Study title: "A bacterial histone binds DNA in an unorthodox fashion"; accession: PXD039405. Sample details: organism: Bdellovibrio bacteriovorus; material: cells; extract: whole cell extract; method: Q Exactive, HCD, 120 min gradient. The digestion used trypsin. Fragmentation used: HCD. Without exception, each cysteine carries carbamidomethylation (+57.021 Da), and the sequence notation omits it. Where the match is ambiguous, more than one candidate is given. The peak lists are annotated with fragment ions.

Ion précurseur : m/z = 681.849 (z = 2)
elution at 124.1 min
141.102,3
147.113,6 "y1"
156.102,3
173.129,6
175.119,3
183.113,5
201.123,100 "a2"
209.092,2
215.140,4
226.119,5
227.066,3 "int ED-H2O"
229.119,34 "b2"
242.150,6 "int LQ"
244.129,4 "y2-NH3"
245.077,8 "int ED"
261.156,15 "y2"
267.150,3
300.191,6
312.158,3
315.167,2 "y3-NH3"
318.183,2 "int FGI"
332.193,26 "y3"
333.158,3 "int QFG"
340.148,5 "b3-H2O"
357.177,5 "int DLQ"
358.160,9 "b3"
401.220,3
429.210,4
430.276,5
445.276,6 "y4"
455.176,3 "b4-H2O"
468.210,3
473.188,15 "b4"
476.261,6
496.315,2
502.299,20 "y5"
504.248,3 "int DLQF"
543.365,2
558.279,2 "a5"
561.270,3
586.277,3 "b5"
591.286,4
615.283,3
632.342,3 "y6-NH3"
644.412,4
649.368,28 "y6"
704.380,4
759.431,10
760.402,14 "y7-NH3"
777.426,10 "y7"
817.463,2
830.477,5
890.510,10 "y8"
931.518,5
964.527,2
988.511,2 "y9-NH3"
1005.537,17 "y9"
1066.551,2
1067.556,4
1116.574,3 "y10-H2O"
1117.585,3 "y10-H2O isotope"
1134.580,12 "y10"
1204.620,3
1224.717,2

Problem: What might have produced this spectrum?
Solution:
#1 DLEDLQFGIANK - 99%